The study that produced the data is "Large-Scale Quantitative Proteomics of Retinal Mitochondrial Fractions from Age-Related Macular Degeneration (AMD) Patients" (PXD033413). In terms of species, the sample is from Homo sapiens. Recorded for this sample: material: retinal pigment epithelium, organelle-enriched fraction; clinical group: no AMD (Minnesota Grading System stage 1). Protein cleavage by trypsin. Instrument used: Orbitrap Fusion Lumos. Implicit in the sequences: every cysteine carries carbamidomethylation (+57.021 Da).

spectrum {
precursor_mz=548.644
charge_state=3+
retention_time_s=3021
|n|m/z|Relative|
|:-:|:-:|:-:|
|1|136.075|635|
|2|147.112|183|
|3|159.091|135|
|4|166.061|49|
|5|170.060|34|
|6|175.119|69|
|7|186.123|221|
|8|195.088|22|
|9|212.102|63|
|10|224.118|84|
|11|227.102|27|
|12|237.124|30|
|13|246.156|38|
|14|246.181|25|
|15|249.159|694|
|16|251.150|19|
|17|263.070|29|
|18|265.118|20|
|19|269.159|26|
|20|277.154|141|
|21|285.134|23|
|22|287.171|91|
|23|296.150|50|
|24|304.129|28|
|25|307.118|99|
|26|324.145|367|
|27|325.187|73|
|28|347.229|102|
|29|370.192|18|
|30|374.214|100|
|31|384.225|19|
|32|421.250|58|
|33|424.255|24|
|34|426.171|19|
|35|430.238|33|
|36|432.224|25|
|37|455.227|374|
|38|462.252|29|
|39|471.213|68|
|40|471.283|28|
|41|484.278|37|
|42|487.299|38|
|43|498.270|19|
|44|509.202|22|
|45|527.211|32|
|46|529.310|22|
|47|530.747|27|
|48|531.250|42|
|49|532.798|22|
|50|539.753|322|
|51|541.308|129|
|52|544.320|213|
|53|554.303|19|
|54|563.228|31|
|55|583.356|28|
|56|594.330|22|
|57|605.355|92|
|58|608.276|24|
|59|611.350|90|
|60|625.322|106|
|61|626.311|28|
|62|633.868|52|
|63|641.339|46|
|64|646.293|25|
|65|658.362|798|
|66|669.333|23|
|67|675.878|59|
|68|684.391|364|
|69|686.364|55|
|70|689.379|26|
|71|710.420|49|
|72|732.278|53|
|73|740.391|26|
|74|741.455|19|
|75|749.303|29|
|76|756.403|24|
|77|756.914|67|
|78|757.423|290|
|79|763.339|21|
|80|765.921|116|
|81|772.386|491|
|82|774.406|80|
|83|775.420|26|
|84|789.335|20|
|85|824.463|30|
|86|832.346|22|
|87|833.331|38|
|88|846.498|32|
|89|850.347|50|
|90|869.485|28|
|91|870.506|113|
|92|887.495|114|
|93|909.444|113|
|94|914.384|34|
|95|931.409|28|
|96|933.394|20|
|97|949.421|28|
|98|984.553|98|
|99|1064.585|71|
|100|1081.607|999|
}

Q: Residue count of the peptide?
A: Number of residues: 15.

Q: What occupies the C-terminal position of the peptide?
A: Arginine, symbol R.

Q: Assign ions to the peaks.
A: 175.119 = y1, 246.156 = y2, 374.214 = y3, 487.299 = y4, 544.320 = y5, 658.362 = y6, 757.423 = y7, 870.506 = y8, 984.553 = y9, 1081.607 = y10, 541.308 = y10²⁺, 605.355 = y11²⁺, 633.868 = y12²⁺, 684.391 = y13²⁺, 765.921 = y14²⁺, 277.154 = b2, 774.406 = b7, 887.495 = b8, 641.339 = y6-NH3, 1064.585 = y10-NH3, 532.798 = y10-NH3²⁺, 675.878 = y13-NH3²⁺, 756.914 = y14-H2O²⁺, 756.403 = b7-H2O, 869.485 = b8-H2O, 249.159 = a2, 186.123 = int GK, 212.102 = int PN, 237.124 = int YT-CO, 265.118 = int YT, 269.159 = int TGK-H2O, 287.171 = int TGK, 325.187 = int PNL, 384.225 = int TGKP, 424.255 = int PNLV, 136.075 = imm. Y

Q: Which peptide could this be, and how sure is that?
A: LYTGKPNLVNGLQAR (prob. 99%)

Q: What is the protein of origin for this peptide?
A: Ergosterol biosynthetic protein 28 homolog (ERG28, Q9UKR5), residues 37 to 51.